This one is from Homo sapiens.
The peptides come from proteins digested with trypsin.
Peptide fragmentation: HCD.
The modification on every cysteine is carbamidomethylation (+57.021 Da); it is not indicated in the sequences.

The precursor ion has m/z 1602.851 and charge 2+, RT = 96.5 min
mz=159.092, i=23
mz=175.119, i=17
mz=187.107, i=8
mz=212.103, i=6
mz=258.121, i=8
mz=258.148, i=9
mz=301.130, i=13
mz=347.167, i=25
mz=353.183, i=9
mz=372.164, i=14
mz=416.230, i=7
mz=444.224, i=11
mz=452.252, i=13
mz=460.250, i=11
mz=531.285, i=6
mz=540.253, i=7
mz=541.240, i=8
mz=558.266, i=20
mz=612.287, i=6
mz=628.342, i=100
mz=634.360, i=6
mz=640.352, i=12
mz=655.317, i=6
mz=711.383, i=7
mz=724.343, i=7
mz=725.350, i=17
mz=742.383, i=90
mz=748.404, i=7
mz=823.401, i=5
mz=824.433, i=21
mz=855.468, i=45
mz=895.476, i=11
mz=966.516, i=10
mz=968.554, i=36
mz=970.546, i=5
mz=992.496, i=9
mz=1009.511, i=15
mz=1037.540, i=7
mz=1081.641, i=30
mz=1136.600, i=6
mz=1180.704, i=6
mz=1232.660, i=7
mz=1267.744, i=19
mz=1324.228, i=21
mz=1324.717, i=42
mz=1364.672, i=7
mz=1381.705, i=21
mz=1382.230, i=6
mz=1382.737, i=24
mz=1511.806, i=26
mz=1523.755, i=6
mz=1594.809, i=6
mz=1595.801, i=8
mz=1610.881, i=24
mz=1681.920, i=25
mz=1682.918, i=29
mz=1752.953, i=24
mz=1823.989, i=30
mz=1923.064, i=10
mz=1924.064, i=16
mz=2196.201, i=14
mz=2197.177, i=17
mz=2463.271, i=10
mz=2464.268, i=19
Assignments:
* 175.119 = y_1 +R
* 347.167 = y_3 +GD
* 460.250 = y_4 +L
* 531.285 = y_5 +A
* 628.342 = y_6 +P
* 742.383 = y_7 +N
* 855.468 = y_8 +L
* 968.554 = y_9 +L
* 1081.641 = y_10 +L
* 1180.704 = y_11 +V
* 1267.744 = y_12 +S
* 1511.806 = y_14 +ED
* 1610.881 = y_15 +V
* 1681.920 = y_16 +A
* 1752.953 = y_17 +A
* 1823.989 = y_18 +A
* 1923.064 = y_19 +V
* 2196.201 = y_21 +CL
* 1324.228 = y_26²⁺
* 187.107 = b_2 +SV
* 258.148 = b_3 +A
* 444.224 = b_4 +W
* 558.266 = b_5 +N
* 655.317 = b_6 +P
* 1009.511 = b_10
* 1381.705 = b_13 +CLV
* 1523.755 = b_15 +AA
* 1594.809 = b_16 +A
* 2463.271 = b_24
* 725.350 = y_7-NH3
* 540.253 = b_5-H2O
* 541.240 = b_5-NH3
* 724.343 = b_7-H2O
* 992.496 = b_10-NH3
* 1364.672 = b_13-NH3
* 416.230 = a_4
* 212.103 = internal NP
* 301.130 = internal WN
* 353.183 = internal PSPA
* 372.164 = internal AWN
* 452.252 = internal PSPAV
* 640.352 = internal PAVCLV
* 159.092 = immonium W
* 1595.801 = b_16 isotope
* 1682.918 = y_16 isotope
* 1924.064 = y_19 isotope
* 2464.268 = b_24 isotope
First choice: SVAWNPSPAVCLVAAAVEDSVLLLNPALGDR (prob. 99%)
Mods: only the fixed ones | Theoretical neutral mass: 3203.6649 Da | Matched intensity: 82% | Protein: Ribosome biogenesis protein BOP1 (BOP1, Q14137) | Measured neutral mass: 3203.687 Da